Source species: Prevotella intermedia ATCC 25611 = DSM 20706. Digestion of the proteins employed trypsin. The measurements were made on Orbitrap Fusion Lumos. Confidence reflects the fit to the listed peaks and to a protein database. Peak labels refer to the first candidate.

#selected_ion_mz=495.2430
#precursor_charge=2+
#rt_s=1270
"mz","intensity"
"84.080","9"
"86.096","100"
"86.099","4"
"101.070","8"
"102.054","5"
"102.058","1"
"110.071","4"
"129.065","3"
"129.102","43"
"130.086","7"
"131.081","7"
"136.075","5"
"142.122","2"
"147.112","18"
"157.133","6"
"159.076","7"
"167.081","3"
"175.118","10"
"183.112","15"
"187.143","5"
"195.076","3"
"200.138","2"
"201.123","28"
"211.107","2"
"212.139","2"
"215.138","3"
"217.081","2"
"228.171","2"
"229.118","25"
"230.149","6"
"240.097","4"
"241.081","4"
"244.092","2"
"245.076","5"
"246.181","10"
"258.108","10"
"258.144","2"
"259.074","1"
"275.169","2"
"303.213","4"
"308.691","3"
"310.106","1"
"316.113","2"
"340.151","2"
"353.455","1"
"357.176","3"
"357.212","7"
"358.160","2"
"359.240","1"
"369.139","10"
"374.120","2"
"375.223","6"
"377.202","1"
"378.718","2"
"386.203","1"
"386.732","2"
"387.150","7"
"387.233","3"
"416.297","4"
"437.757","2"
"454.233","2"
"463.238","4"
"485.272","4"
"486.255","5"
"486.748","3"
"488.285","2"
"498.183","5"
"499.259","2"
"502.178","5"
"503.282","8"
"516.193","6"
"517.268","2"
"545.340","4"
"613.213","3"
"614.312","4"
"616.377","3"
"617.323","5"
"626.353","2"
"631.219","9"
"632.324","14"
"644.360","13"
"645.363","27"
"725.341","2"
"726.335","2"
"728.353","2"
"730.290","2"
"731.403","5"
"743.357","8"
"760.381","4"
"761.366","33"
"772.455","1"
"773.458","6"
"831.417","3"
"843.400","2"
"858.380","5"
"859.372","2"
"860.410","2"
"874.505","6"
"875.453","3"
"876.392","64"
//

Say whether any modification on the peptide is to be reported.
No, none to report.

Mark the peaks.
147.112 is y1 +K; 246.181 is y2 +V; 375.223 is y3 +E; 503.282 is y4 +Q; 632.324 is y5 +E; 761.366 is y6 +E; 876.392 is y7 +D; 229.118 is b2 +LD; 358.160 is b3 +E; 129.102 is y1-H2O; 130.086 is y1-NH3; 228.171 is y2-H2O; 357.212 is y3-H2O; 485.272 is y4-H2O; 486.255 is y4-NH3; 614.312 is y5-H2O; 743.357 is y6-H2O; 858.380 is y7-H2O; 859.372 is y7-NH3; 211.107 is b2-H2O; 340.151 is b3-H2O; 201.123 is a2; 217.081 is DE-CO internal; 240.097 is EQ-H2O internal; 245.076 is DE internal; 258.108 is EQ internal; 357.176 is QEV internal; 369.139 is EEQ-H2O internal; 374.120 is DEE internal; 387.150 is EEQ internal; 502.178 is DEEQ internal; 516.193 is EEQE internal; 84.080 is imm. K-NH3; 86.096 is imm. L/I; 101.070 is imm. Q; 102.054 is imm. E

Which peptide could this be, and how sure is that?
#1 LDEEQEVK: 99%
Likely co-fragmented peptide: GADQEEAIR (2+), giving 129.065 is b2; 175.118 is y1; 244.092 is b3; 359.240 is y3; 488.285 is y4; 617.323 is y5; 860.410 is y7